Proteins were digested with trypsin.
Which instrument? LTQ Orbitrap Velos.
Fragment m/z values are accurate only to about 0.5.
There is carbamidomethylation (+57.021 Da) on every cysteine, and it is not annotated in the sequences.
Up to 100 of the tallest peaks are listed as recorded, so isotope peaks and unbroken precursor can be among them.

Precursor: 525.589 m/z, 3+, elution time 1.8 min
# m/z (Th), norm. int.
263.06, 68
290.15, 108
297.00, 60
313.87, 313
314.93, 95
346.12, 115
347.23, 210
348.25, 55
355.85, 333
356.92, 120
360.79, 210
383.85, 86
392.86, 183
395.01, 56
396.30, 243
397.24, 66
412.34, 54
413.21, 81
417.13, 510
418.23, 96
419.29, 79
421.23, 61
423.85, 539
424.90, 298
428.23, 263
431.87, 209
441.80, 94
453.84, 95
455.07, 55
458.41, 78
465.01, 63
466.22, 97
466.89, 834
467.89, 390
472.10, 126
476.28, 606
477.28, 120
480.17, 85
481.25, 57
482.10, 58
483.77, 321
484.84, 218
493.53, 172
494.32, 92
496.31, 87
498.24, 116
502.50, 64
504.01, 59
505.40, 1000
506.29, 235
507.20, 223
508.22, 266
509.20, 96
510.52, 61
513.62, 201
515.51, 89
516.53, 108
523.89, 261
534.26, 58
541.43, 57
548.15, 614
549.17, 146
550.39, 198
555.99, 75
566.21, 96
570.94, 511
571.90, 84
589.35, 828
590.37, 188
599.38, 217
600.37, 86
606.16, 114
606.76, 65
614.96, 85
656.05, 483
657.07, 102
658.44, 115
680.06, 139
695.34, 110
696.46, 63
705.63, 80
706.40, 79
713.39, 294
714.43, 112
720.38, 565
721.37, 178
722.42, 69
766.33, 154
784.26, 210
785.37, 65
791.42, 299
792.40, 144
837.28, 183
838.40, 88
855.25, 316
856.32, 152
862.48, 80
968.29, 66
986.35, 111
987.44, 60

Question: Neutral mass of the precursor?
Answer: 1573.745 Da, where the mass equals 3 times (m/z − 1.00728).

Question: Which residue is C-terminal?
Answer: K, lysine.

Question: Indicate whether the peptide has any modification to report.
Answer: None.

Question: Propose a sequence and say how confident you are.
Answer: ESFAMFAAMLESLK (prob. 99%)

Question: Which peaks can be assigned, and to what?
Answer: 347.23 (y3) | 476.28 (y4) | 589.35 (y5) | 720.38 (y6) | 791.42 (y7) | 396.30 (y7^2) | 862.48 (y8) | 431.87 (y8^2) | 505.40 (y9^2) | 570.94 (y10^2) | 680.06 (y12^2) | 566.21 (b5) | 784.26 (b7) | 392.86 (b7^2) | 855.25 (b8) | 428.23 (b8^2) | 986.35 (b9) | 550.39 (b10^2) | 614.96 (b11^2) | 658.44 (b12^2) | 346.12 (b3-18) | 417.13 (b4-18) | 766.33 (b7-18) | 418.23 (b4-18+i) | 477.28 (y4+i) | 590.37 (y5+i) | 721.37 (y6+i) | 785.37 (b7+i) | 792.40 (y7+i) | 856.32 (b8+i) | 987.44 (b9+i)

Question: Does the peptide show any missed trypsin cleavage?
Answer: No.

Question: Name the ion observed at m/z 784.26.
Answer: The ion b7 accounts for m/z 784.26: the first 7 residues (ESFAMFA), charge 1+.

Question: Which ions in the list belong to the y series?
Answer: y3, y4, y5, y6, y7, y8, y9, y10 and y12.

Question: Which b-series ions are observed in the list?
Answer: b5, b7, b8, b9, b10, b11 and b12.